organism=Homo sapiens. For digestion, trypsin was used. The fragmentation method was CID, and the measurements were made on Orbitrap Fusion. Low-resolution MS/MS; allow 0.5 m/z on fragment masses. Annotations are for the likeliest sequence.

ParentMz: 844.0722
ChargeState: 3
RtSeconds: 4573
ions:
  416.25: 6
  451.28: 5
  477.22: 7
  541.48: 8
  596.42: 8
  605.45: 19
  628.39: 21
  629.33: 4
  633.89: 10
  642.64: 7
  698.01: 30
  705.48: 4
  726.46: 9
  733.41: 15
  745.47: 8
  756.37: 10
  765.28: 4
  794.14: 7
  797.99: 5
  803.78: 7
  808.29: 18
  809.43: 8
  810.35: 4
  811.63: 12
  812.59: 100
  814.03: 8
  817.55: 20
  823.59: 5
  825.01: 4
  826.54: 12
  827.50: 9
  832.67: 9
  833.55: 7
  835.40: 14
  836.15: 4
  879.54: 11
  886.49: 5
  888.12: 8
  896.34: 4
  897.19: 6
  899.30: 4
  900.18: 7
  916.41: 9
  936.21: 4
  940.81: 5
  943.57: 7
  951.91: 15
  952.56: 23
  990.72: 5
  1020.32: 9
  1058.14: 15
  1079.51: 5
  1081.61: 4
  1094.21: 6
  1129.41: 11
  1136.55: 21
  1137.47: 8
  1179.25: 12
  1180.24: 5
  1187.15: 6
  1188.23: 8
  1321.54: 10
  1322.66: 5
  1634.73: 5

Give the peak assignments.
416.25 = y4, 628.39 = y6, 756.37 = y7, 916.41 = y8, 1079.51 = y9, 1136.55 = y10, 1321.54 = y12, 1634.73 = y15, 596.42 = b2, 733.41 = b3, 896.34 = b4, 477.22 = b5++, 1081.61 = b6, 541.48 = b6++, 605.45 = b7++, 633.89 = b8++, 698.01 = b9++, 726.46 = b10++, 808.29 = b11++, 888.12 = b12++, 951.91 = b13++, 1058.14 = b15++, 1129.41 = b17++, 705.48 = a3, 629.33 = y6 isotope, 1137.47 = y10 isotope, 1322.66 = y12 isotope

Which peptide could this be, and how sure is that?
(+304.21)-YQHYGQQGQGYC(+57.02)QPDAAVR
Conf.: secure, 99%

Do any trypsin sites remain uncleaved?
No.

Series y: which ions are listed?
y4, y6, y7, y8, y9, y10, y12 and y15.

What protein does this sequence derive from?
Retinoic acid-induced protein 1 (RAI1, Q7Z5J4), residues 311 to 329.

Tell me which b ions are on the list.
b2, b3, b4, b5, b6, b7, b8, b9, b10, b11, b12, b13, b15 and b17.